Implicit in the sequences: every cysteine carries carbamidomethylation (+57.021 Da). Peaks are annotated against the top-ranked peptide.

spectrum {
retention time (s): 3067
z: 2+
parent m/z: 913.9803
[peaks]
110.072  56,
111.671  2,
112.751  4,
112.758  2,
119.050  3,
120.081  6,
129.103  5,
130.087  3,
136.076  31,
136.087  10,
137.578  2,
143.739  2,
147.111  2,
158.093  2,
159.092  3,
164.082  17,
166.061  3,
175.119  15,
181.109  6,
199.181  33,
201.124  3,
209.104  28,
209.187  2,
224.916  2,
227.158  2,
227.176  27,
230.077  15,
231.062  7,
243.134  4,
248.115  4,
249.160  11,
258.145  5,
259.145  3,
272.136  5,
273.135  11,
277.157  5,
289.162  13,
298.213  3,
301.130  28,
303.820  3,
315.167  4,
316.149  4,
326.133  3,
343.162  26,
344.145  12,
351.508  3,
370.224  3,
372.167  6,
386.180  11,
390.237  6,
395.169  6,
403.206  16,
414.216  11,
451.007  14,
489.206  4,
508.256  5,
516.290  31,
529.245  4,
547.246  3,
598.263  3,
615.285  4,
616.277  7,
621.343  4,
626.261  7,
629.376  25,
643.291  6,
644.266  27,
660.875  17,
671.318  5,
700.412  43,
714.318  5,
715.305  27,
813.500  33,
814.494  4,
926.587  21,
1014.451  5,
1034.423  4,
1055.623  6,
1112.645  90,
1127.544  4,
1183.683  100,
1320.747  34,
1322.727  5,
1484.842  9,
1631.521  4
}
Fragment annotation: 175.119: y1 +R, 289.162: y2 +N, 403.206: y3 +N, 516.290: y4 +L, 629.376: y5 +L, 700.412: y6 +A, 813.500: y7 +L, 926.587: y8 +L, 1055.623: y9 +E, 1112.645: y10 +G, 1183.683: y11 +A, 1320.747: y12 +H, 660.875: y12++, 231.062: b2 +N(+0.98)D, 344.145: b3 +L, 644.266: b5 +YH, 715.305: b6 +A, 1014.451: b9 +GEL, 1127.544: b10 +L, 158.093: y1-NH3, 272.136: y2-NH3, 386.180: y3-NH3, 326.133: b3-H2O, 626.261: b5-H2O, 316.149: a3, 616.277: a5, 181.109: HA-CO internal, 199.181: LL-CO internal, 209.104: HA internal, 227.176: LL internal, 243.134: EL internal, 249.160: LY-CO internal, 273.135: YH-CO internal, 277.157: LY internal, 298.213: LLA internal, 301.130: YH internal, 372.167: YHA internal, 395.169: HAGE internal, 414.216: LYH internal, 529.245: DLYH internal, 110.072: Imm-H, 136.076: Imm-Y
Call: N(+0.98)DLYHAGELLALLNNR
Estimated probability: 90%
Modifications: deamidation on N1
Molecular formula: C80H127N23O26
Mass error: +7.5 ppm
Matched intensity: 79%
Species: Homo sapiens

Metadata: Origin (species): Homo sapiens. The digestion used trypsin. Dissociation method: HCD.